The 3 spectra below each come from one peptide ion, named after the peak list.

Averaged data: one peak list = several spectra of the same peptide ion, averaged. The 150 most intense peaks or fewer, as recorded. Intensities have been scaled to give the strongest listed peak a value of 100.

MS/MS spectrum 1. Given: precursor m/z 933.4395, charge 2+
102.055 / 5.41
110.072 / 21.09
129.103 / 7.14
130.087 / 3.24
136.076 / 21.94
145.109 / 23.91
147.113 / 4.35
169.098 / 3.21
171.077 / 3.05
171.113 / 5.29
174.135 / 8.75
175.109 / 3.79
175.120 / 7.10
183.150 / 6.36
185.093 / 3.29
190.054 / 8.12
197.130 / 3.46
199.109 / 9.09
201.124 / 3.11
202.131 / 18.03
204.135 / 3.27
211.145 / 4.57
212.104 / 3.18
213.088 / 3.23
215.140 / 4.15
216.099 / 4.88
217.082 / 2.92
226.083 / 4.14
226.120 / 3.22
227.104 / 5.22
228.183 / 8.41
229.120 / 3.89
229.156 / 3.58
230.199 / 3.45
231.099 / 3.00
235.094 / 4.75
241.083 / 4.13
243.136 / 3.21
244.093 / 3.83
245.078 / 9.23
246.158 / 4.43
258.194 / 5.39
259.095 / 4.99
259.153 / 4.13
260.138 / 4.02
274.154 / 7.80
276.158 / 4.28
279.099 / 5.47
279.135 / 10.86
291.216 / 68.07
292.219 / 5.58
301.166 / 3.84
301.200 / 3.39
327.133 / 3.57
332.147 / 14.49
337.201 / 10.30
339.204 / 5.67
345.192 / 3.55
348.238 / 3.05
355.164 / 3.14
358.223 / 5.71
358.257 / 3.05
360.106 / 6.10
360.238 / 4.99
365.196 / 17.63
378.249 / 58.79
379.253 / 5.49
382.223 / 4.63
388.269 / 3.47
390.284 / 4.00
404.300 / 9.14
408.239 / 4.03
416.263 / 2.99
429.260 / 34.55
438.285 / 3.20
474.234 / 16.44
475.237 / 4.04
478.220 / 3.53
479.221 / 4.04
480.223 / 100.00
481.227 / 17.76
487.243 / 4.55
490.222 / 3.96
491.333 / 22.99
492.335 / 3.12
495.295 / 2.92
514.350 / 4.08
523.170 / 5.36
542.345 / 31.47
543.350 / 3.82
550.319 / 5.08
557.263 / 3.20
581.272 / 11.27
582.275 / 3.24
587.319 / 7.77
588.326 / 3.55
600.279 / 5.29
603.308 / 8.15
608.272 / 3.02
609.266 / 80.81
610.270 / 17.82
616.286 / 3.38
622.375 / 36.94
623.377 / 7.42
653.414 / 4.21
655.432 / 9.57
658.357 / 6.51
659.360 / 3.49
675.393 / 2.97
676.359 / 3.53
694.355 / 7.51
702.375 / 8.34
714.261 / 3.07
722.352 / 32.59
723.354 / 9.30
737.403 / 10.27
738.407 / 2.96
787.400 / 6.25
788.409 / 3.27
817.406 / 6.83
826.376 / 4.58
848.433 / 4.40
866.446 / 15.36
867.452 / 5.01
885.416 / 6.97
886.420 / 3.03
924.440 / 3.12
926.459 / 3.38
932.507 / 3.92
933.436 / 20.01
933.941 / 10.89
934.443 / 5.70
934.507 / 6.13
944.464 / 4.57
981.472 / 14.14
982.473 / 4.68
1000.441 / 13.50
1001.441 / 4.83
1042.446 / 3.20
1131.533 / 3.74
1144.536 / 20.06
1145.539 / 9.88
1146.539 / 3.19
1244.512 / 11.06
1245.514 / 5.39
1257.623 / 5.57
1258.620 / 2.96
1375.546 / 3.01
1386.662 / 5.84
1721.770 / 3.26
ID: (itraq4)-GYDEIYDEDMLSK(itraq4)
Certainty: almost certain
Modifications: an iTRAQ 4-plex tag on the N-terminus and an iTRAQ 4-plex tag on K13
Formula: C76[13C]6H124N16[15N]2O29S
Peak labels: 102.055 imm E | 136.076 imm Y | 145.109 cleaved tag | 174.135 a1 | 201.124 internal LS | 202.131 b1 | 215.140 internal EI-28 | 217.082 internal DE-28 | 243.136 internal EI | 245.078 internal DE | 279.099 internal YD | 291.216 y1 | 292.219 y1 M+1 | 337.201 a2 | 360.106 internal DED | 360.238 y2-18 | 365.196 b2 | 378.249 y2 | 379.253 y2 M+1 | 480.223 b3 | 481.227 b3 M+1 | 491.333 y3 | 492.335 y3 M+1 | 523.170 internal YDED | 581.272 a4 | 582.275 a4 M+1 | 609.266 b4 | 610.270 b4 M+1 | 622.375 y4 | 623.377 y4 M+1 | 694.355 a5 | 722.352 b5 | 723.354 b5 M+1 | 737.403 y5 | 738.407 y5 M+1 | 848.433 y6-18 | 866.446 y6 | 867.452 y6 M+1 | 885.416 b6 | 886.420 b6 M+1 | 924.440 prec-18^2+ | 933.436 prec^2+ | 933.941 prec^2+ M+1 | 934.443 prec^2+ M+2 | 981.472 y7 | 982.473 y7 M+1 | 1000.441 b7 | 1001.441 b7 M+1 | 1144.536 y8 | 1145.539 y8 M+1 | 1146.539 y8 M+2 | 1244.512 b9 | 1245.514 b9 M+1 | 1257.623 y9 | 1258.620 y9 M+1 | 1375.546 b10 | 1386.662 y10

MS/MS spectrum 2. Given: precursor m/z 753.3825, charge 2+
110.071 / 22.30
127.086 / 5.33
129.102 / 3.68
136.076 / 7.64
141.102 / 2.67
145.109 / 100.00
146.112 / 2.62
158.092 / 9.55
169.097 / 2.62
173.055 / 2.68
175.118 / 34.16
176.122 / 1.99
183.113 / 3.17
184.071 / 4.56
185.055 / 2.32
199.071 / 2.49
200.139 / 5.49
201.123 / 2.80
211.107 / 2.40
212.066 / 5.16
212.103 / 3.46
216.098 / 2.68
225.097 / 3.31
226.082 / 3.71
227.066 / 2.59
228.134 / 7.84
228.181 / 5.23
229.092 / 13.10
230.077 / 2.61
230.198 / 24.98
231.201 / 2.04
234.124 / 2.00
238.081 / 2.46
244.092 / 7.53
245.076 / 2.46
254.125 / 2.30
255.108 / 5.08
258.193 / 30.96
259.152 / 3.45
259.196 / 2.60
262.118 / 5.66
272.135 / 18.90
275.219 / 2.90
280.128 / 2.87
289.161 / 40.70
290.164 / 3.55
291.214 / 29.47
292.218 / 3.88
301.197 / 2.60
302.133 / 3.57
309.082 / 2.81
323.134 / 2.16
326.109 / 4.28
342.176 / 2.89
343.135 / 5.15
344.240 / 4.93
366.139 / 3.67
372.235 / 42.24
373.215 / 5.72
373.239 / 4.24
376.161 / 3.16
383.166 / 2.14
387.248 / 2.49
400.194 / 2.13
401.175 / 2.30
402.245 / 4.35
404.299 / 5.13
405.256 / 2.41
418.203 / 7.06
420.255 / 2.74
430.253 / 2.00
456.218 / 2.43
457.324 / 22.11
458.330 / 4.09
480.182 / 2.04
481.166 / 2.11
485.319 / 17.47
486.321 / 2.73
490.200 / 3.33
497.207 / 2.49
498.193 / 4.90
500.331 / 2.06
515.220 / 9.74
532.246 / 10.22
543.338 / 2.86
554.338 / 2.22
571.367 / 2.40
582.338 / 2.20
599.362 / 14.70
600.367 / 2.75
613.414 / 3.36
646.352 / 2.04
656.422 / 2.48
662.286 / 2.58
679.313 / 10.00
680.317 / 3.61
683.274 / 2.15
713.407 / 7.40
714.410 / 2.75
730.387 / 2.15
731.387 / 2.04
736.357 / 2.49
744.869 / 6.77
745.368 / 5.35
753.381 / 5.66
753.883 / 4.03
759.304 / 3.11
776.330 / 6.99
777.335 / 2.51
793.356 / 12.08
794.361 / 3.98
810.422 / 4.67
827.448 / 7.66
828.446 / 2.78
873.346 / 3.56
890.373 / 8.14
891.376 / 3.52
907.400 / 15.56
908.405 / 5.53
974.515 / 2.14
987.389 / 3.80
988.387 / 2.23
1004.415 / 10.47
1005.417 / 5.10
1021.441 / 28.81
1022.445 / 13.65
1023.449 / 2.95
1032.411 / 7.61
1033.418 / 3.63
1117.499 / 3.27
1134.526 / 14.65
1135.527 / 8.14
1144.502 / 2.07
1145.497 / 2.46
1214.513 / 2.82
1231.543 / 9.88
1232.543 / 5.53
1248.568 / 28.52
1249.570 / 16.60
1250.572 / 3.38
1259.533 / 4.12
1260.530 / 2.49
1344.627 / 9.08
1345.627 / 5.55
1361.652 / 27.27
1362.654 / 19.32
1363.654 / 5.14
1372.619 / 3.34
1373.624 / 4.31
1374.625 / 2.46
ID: (itraq4)-LNLNNNFNENR
Certainty: almost certain
Modifications: an iTRAQ 4-plex tag on the N-terminus
Formula: C60[13C]3H100N21[15N]O21
Peak labels: 145.109 cleaved tag | 146.112 cleaved tag M+1 | 158.092 y1-17 | 175.118 y1 | 176.122 y1 M+1 | 200.139 internal NL-28 | 216.098 internal NE-28 | 226.082 internal NE-18 | 228.134 internal NL | 229.092 internal NN | 230.198 a1 | 231.201 a1 M+1 | 234.124 internal NF-28 | 244.092 internal NE | 258.193 b1 | 259.196 b1 M+1 | 262.118 internal NF | 272.135 y2-17 | 289.161 y2 | 290.164 y2 M+1 | 342.176 internal NLN | 343.135 internal NNN | 344.240 a2 | 372.235 b2 | 373.239 b2 M+1 | 376.161 internal NNF | 400.194 y3-18 | 401.175 y3-17 | 418.203 y3 | 456.218 internal NLNN | 457.324 a3 | 458.330 a3 M+1 | 485.319 b3 | 486.321 b3 M+1 | 490.200 internal NNNF | 515.220 y4-17 | 532.246 y4 | 571.367 a4 | 582.338 b4-17 | 599.362 b4 | 600.367 b4 M+1 | 662.286 y5-17 | 679.313 y5 | 680.317 y5 M+1 | 713.407 b5 | 714.410 b5 M+1 | 744.869 prec-17^2+ | 745.368 prec-17^2+ M+1 | 753.381 prec^2+ | 753.883 prec^2+ M+1 | 776.330 y6-17 | 777.335 y6-17 M+1 | 793.356 y6 | 794.361 y6 M+1 | 810.422 b6-17 | 827.448 b6 | 828.446 b6 M+1 | 890.373 y7-17 | 891.376 y7-17 M+1 | 907.400 y7 | 908.405 y7 M+1 | 974.515 b7 | 1004.415 y8-17 | 1005.417 y8-17 M+1 | 1021.441 y8 | 1022.445 y8 M+1 | 1023.449 y8 M+2 | 1117.499 y9-17 | 1134.526 y9 | 1135.527 y9 M+1 | 1231.543 y10-17 | 1232.543 y10-17 M+1 | 1248.568 y10 | 1249.570 y10 M+1 | 1250.572 y10 M+2

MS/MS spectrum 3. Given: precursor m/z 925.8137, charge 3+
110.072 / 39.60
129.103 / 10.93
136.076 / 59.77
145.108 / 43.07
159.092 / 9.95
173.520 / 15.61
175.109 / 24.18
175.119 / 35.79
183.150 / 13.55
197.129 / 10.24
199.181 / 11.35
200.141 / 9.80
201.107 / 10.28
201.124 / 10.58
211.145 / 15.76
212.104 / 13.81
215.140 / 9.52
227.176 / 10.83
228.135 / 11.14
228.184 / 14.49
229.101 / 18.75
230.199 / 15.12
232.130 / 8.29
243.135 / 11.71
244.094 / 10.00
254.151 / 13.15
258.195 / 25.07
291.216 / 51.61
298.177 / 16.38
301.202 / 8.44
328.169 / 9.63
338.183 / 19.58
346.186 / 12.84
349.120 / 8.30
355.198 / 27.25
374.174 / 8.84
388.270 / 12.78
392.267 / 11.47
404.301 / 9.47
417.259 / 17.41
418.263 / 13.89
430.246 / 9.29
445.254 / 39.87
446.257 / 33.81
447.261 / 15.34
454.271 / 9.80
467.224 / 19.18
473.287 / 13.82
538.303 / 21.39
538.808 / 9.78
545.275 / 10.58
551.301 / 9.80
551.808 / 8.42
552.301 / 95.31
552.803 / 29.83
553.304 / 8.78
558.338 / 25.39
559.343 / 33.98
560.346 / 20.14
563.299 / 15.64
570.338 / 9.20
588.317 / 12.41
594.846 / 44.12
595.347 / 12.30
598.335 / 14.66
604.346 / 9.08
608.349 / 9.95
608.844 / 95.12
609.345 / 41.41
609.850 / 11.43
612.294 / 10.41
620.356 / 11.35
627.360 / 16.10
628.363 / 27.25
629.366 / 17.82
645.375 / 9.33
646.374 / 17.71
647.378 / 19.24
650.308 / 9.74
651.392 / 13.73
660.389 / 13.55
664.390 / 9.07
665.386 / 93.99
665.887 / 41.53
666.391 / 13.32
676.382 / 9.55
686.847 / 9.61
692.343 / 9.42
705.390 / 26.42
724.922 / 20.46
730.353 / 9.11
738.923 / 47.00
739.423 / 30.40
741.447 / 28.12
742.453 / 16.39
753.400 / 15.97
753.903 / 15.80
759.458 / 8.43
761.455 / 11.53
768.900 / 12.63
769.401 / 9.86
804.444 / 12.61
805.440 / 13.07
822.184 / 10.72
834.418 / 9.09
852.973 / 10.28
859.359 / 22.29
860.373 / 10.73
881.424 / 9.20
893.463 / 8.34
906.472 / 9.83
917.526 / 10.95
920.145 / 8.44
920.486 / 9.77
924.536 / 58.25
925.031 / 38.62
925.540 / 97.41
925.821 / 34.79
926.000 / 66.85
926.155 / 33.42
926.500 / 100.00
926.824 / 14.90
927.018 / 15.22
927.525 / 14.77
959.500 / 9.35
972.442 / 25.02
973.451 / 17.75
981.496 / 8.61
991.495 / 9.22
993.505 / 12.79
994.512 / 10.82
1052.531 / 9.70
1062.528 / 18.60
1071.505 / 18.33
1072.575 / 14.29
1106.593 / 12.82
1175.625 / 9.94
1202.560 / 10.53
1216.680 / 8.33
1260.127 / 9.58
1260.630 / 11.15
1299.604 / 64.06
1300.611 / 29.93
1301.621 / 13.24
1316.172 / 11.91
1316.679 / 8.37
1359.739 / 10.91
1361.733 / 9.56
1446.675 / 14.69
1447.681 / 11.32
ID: (itraq4)-LSNEENK(itraq4)LLFPMVLYNDEYR
Certainty: almost certain
Modifications: an iTRAQ 4-plex tag on the N-terminus and an iTRAQ 4-plex tag on K7
Formula: C120[13C]6H195N29[15N]2O37S
Peak labels: 136.076 imm Y | 145.108 cleaved tag | 175.119 y1 | 230.199 a1 | 258.195 b1 | 328.169 internal PMV | 338.183 y2 | 467.224 y3 | 552.301 b7^2+ | 552.803 b7^2+ M+1 | 553.304 b7^2+ M+2 | 588.317 b4 | 608.844 b8^2+ | 609.345 b8^2+ M+1 | 609.850 b8^2+ M+2 | 629.366 internal ENK(itraq4)L | 650.308 y10^2+ | 665.386 b9^2+ | 665.887 b9^2+ M+1 | 666.391 b9^2+ M+2 | 738.923 b10^2+ | 739.423 b10^2+ M+1 | 852.973 b12^2+ | 859.359 y6 | 860.373 y6 M+1 | 920.145 prec-17^3+ | 920.486 prec-17^3+ M+1 | 925.821 prec^3+ | 926.155 prec^3+ M+1 | 926.500 prec^3+ M+2 | 926.824 prec^3+ M+3 | 972.442 y7 | 973.451 y7 M+1 | 1071.505 y8 | 1202.560 y9 | 1216.680 b8 | 1299.604 y10 | 1300.611 y10 M+1 | 1301.621 y10 M+2 | 1446.675 y11 | 1447.681 y11 M+1

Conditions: The sample analysed here came from Plasmodium falciparum. Fragmentation was carried out by HCD.